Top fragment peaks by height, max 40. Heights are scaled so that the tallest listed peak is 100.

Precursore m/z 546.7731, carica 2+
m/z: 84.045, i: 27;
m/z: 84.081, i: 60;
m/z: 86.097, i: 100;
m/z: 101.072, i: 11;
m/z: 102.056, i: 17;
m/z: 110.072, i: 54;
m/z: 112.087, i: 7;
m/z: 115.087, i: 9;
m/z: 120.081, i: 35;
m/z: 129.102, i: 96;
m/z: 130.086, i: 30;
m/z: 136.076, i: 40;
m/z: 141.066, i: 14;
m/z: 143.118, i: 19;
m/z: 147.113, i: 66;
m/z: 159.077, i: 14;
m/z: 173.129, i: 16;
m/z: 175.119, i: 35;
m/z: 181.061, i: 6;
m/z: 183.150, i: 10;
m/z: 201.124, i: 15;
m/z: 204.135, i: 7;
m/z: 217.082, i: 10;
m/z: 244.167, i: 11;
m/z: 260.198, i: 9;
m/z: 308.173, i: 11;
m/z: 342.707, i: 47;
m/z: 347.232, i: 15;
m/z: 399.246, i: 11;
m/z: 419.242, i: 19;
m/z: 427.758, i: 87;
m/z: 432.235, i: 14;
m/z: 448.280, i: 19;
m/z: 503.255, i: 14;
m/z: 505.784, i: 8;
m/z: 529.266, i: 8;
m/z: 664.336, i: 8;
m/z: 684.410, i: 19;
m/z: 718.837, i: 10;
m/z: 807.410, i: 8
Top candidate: SC[+47.9847]GLHVTSIK, 0.90
Modified residues: trioxidation on C2; Elemental formula: C44H77N13O17S; Explained intensity: 68%; Backbone bonds with an ion: 8 of 9; From protein: CTP synthase 1 (CTPS1, P17812); Residues: 29-38; Organism: Homo sapiens
Peak identities: imm. K-NH3 at 84.081; imm. L/I at 86.097; imm. H at 110.072; y1-H2O at 129.102; y1-NH3 at 130.086; y1 at 147.113; VT-CO internal at 173.129; VT internal at 201.124; y2 at 260.198; GLH internal at 308.173; y6(2+) at 342.707; y3 at 347.232; y7(2+) at 399.246; y8-NH3(2+) at 419.242; y8(2+) at 427.758; y4 at 448.280; y9(2+) at 503.255; y6 at 684.410

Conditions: The sample was prepared from Homo sapiens. Whole cell lysates pulled down with anti-Flag affinity gel; eluates run on SDS-PAGE, Coomassie-stained, all bands excised and in-gel digested; LC-MS/MS on Q Exactive HF; proteins searched against human UniProt at 1% FDR. The proteins underwent trypsin digestion. Fragmentation was carried out by HCD, with Q Exactive HF as the instrument.